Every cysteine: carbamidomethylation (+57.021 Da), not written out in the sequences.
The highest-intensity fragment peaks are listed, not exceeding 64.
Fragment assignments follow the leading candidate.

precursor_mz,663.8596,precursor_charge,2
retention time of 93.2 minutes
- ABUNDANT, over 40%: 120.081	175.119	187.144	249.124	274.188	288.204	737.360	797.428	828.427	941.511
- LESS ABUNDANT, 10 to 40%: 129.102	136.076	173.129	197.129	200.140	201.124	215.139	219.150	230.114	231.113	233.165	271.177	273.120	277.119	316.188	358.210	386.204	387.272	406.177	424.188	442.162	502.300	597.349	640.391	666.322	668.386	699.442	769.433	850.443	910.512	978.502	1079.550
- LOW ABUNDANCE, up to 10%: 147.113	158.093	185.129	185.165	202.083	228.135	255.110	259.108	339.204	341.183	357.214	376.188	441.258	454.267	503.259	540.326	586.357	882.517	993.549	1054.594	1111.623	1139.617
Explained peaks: 175.12 is y1 | 288.20 is y2 | 387.27 is y3 | 502.30 is y4 | 828.43 is y6 | 941.51 is y7 | 1054.59 is y8 | 273.12 is b3 | 386.20 is b4 | 158.09 is y1-NH3 | 271.18 is y2-NH3 | 255.11 is b3-H2O | 358.21 is a4 | 442.16 is int YYD | 136.08 is immonium Y
Proposed peptide: ASNLIYYDVLR
Confidence: 99%
Modified residues: none; Chemical formula: C61H95N15O18; Error: +5.0 ppm; Share of listed intensity explained: 33%; Measured neutral mass: 1325.705 Da

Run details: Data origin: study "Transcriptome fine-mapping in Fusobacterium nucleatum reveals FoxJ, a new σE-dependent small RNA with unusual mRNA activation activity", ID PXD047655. The sample was sourced from Fusobacterium nucleatum subsp. nucleatum ATCC 23726. Protein digestion was performed with trypsin. The fragmentation method was HCD, and the measurements were made on Orbitrap Fusion.